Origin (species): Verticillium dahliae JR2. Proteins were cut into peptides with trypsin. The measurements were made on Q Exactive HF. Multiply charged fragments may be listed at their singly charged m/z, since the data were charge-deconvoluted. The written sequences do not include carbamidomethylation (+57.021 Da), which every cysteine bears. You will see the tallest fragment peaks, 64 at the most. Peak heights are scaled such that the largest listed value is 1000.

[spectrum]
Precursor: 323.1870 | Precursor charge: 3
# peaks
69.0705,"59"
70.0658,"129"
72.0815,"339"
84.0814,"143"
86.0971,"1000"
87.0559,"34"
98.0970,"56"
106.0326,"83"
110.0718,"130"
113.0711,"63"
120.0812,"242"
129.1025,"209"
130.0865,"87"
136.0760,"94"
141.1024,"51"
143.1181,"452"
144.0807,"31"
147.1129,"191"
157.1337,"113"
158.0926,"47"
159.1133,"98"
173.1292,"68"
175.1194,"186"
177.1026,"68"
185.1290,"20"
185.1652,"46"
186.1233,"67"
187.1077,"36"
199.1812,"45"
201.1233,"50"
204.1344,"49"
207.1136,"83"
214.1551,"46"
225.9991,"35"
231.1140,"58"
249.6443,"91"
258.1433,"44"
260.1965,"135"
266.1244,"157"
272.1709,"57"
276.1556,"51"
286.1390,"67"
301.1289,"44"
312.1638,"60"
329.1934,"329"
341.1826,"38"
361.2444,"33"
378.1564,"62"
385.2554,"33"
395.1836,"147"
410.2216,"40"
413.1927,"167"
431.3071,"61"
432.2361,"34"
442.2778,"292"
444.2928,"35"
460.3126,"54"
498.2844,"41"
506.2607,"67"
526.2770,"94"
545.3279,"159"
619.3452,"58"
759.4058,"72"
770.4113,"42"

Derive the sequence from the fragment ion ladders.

Precursor m/z 323.1870, charge 3+, neutral mass 966.539 Da.

y series, C-terminal end first, starting from the mass of water plus a proton (19.018):
y1 175.1194: +156.1016 = R
y2 272.1709: +97.0515 = P
y3 329.1934: +57.0225 = G
y4 442.2778: +113.0844 = L/I
Taking the last y ion from MH+ leaves 525.27 = a gap, left open

b-ion ladder, read starting at the N-terminus, from a single proton (1.007):
b2 266.1244: +265.1171 = a gap, perhaps H + Q
b3 413.1927: +147.0683 = F
b4 526.2770: +113.0843 = L/I

Combined: {265.1171}FLLGPR. These steps give only the mass of each gap. Any L could be I.

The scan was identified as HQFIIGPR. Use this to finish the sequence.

265.1171 Da is HQ, whose residues add up to 265.117.
Calculated mass 966.540 Da; observed 966.539 Da.

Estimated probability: 99%
Ions assigned: imm. L/I 86.0971; y3 329.1934; y4 442.2778; imm. F 120.0812; y1 175.1194; b3 413.1927; b2 266.1244; b3-18 395.1836; imm. H 110.0718; imm. P 70.0658; b4 526.2770; y3-17 312.1638; y2 272.1709; y1-17 158.0926; a4 498.2844